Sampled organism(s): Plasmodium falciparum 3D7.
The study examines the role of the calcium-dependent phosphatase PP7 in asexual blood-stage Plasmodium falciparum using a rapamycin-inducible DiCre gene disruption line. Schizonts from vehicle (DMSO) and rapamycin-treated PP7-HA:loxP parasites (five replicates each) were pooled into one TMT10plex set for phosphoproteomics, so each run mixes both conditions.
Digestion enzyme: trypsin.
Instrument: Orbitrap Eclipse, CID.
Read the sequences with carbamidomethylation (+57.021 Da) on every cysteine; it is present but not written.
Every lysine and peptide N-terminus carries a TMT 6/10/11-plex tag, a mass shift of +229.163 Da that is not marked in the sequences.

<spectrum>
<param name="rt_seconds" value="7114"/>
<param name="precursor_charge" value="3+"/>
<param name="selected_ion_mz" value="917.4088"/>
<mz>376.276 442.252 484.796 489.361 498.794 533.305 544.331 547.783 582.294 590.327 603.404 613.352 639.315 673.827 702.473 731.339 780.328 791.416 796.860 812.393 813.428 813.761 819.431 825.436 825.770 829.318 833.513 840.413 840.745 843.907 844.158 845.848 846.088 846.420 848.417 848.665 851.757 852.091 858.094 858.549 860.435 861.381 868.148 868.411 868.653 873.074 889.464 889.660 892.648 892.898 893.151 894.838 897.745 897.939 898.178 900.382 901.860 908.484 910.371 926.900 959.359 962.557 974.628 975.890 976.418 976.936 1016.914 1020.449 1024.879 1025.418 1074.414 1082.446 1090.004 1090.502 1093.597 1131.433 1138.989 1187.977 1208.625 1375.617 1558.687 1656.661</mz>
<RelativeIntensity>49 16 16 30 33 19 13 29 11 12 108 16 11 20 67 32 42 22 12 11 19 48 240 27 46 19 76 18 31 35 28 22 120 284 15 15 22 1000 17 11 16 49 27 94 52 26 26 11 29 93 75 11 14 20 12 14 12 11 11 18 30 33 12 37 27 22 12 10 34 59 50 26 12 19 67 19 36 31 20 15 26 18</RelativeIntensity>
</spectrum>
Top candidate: SNIS(+79.97)RNIS(+79.97)NS(+79.97)DMEMVNLK
Assignment confidence: highly likely, 95%
Other possibilities: none
Mods: phosphorylation on S4, phosphorylation on S8 and phosphorylation on S10
Elemental formula: C98[13C]8H185N28[15N]2O44P3S2
Theoretical neutral mass: 2749.2024 Da
Share of listed intensity explained: 28%
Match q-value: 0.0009
Source protein: Protein CINCH (PF3D7_0407800, Q9U0K8)
Position in protein: 1868-1885
Protein's organism: Plasmodium falciparum
Neutral mass: 2749.205 Da
Stretches of unproven order: S1-I3, R5-I7, S8-S10
Matched peaks:
376.276 → y1
442.252 → b6-H3PO4 2+
489.361 → y2
498.794 → b7-H3PO4 2+
544.331 → b3
547.783 → b7 2+
582.294 → b8-H3PO4 2+
603.404 → y3
613.352 → b4-H3PO4
639.315 → b9-H3PO4 2+
702.473 → y4
780.328 → b11-H3PO4 2+
829.318 → b11 2+
833.513 → y5
845.848 → b12-H3PO4 2+
894.838 → b12 2+
910.371 → b13-H3PO4 2+
959.359 → b13 2+
962.557 → y6
975.890 → b14-H3PO4 2+
1020.449 → y14 2+
1024.879 → b14 2+
1025.418 → b15-H3PO4 2+
1074.414 → b15 2+
1082.446 → b16-H3PO4 2+
1093.597 → y7
1131.433 → b16 2+
1138.989 → b17-H3PO4 2+
1187.977 → b17 2+
1208.625 → y8
1375.617 → p 2+
1558.687 → y11-H3PO4
1656.661 → y11